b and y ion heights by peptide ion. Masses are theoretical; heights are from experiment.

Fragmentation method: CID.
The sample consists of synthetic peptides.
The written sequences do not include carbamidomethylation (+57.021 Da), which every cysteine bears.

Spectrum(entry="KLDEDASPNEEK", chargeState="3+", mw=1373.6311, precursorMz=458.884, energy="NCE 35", data=[(276.155,6,"y2"),(301.145,4,"b5²⁺"),(308.650,89,"y5²⁺"),(336.664,14,"b6²⁺"),(352.167,40,"y6²⁺"),(357.213,27,"b3"),(380.180,80,"b7²⁺"),(387.685,5,"y7²⁺"),(428.706,1,"b8²⁺"),(486.256,2,"b4"),(519.241,4,"y4"),(550.249,5,"b10²⁺"),(601.283,15,"b5"),(614.770,7,"b11²⁺"),(616.294,100,"y5"),(672.320,40,"b6"),(703.326,20,"y6"),(759.352,28,"b7")])

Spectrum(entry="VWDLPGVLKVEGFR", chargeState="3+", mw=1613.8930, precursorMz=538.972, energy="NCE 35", data=[(286.155,20,"b2"),(401.182,5,"b3"),(514.266,3,"b4"),(551.324,22,"y10²⁺"),(607.320,9,"y5"),(665.380,100,"y12²⁺"),(758.420,13,"y13²⁺")])

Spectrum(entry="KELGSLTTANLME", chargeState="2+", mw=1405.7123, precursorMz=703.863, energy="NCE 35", data=[(258.145,4,"b2"),(279.101,18,"y2"),(371.229,5,"b3"),(392.185,4,"y3"),(415.735,3,"b8²⁺"),(428.250,4,"b4"),(506.228,9,"y4"),(508.275,2,"b10²⁺"),(515.282,8,"b5"),(564.817,35,"b11²⁺"),(577.265,5,"y5"),(628.366,19,"b6"),(630.337,100,"b12²⁺"),(678.313,10,"y6"),(729.414,15,"b7"),(779.360,10,"y7"),(830.462,10,"b8"),(892.444,5,"y8"),(901.499,15,"b9"),(979.477,2,"y9"),(1015.542,12,"b10"),(1036.498,5,"y10"),(1128.626,40,"b11"),(1149.582,5,"y11"),(1259.666,10,"b12"),(1278.625,2,"y12")])

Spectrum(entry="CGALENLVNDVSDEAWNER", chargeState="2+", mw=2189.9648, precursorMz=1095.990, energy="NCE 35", data=[(402.181,4,"b4"),(418.204,17,"y3"),(531.223,8,"b5"),(553.249,1,"y9²⁺"),(604.284,34,"y4"),(610.763,2,"y10²⁺"),(645.266,4,"b6"),(667.784,2,"y11²⁺"),(675.321,35,"y5"),(758.350,9,"b7"),(804.363,26,"y6"),(830.882,3,"y14²⁺"),(857.419,21,"b8"),(919.390,24,"y7"),(951.945,2,"y16²⁺"),(971.461,9,"b9"),(987.464,2,"y17²⁺"),(1006.422,90,"y8"),(1015.974,2,"y18²⁺"),(1086.488,10,"b10"),(1105.491,24,"y9"),(1185.557,19,"b11"),(1220.518,30,"y10"),(1272.589,5,"b12"),(1334.561,100,"y11"),(1387.616,9,"b13"),(1433.629,48,"y12"),(1516.658,8,"b14"),(1546.713,15,"y13"),(1587.696,9,"b15"),(1660.756,18,"y14"),(1773.775,7,"b16"),(1789.799,7,"y15"),(1887.818,2,"b17"),(1902.883,1,"y16")])

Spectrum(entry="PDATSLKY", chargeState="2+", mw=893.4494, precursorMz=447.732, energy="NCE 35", data=[(182.081,51,"y1"),(213.087,66,"b2"),(284.124,34,"b3"),(310.176,34,"y2"),(357.195,14,"b7²⁺"),(385.172,22,"b4"),(423.260,10,"y3"),(472.204,9,"b5"),(510.292,33,"y4"),(585.288,52,"b6"),(611.340,36,"y5"),(682.377,100,"y6"),(713.383,66,"b7"),(797.404,53,"y7")])

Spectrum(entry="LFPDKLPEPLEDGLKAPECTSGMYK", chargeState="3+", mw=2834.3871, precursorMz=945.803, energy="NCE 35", data=[(536.726,1,"y9²⁺"),(601.334,1,"b5"),(636.292,4,"y11²⁺"),(714.419,11,"b6"),(721.344,11,"y13²⁺"),(778.858,3,"y14²⁺"),(846.348,3,"y7"),(846.964,3,"b15²⁺"),(882.483,7,"b16²⁺"),(931.009,3,"b17²⁺"),(948.448,3,"y17²⁺"),(1061.495,100,"y19²⁺"),(1072.444,17,"y9"),(1118.037,28,"y20²⁺"),(1143.481,12,"y10"),(1182.085,8,"y21²⁺"),(1239.598,4,"y22²⁺"),(1263.616,3,"b23²⁺"),(1271.576,3,"y11"),(1279.693,7,"b11"),(1288.125,29,"y23²⁺"),(1394.720,4,"b12"),(1441.681,3,"y13")])

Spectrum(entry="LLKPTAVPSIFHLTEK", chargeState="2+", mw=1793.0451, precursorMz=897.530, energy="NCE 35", data=[(355.270,1,"b3"),(377.203,1,"y3"),(490.287,1,"y4"),(553.371,1,"b5"),(621.348,3,"y11²⁺"),(624.408,5,"b6"),(627.346,2,"y5"),(652.890,3,"b12²⁺"),(709.432,2,"b13²⁺"),(720.398,11,"y13²⁺"),(723.476,34,"b7"),(774.414,4,"y6"),(784.446,40,"y14²⁺"),(820.529,1,"b8"),(824.477,7,"b15²⁺"),(840.988,3,"y15²⁺"),(887.499,4,"y7"),(974.531,1,"y8"),(1020.645,3,"b10"),(1071.583,71,"y9"),(1167.714,2,"b11"),(1170.652,17,"y10"),(1241.689,5,"y11"),(1304.772,2,"b12"),(1342.737,3,"y12"),(1417.857,3,"b13"),(1439.789,100,"y13")])

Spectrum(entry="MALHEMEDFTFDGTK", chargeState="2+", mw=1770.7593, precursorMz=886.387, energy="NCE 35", data=[(305.182,12,"y3"),(408.200,2,"y7²⁺"),(420.209,5,"y4"),(453.228,13,"b4"),(479.194,1,"b8²⁺"),(567.277,8,"y5"),(582.270,26,"b5"),(660.277,2,"y11²⁺"),(668.325,13,"y6"),(713.311,17,"b6"),(728.806,100,"y12²⁺"),(734.300,1,"b12²⁺"),(785.348,33,"y13²⁺"),(813.334,3,"b14²⁺"),(815.393,36,"y7"),(820.867,10,"y14²⁺"),(842.354,16,"b7"),(930.420,24,"y8"),(957.380,26,"b8"),(1059.463,33,"y9"),(1104.449,13,"b9"),(1190.503,76,"y10"),(1205.497,8,"b10"),(1319.546,73,"y11"),(1352.565,4,"b11"),(1456.605,15,"y12"),(1467.592,32,"b12"),(1524.613,3,"b13"),(1569.689,1,"y13"),(1625.661,3,"b14")])

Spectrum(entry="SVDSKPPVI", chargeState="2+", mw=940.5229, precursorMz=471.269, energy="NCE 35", data=[(187.108,28,"b2"),(302.135,6,"b3"),(356.187,2,"b7²⁺"),(378.219,2,"y7²⁺"),(389.167,3,"b4"),(405.721,8,"b8²⁺"),(425.276,11,"y4"),(427.753,1,"y8²⁺"),(517.262,6,"b5"),(553.371,3,"y5"),(640.403,10,"y6"),(755.430,100,"y7"),(810.436,17,"b8")])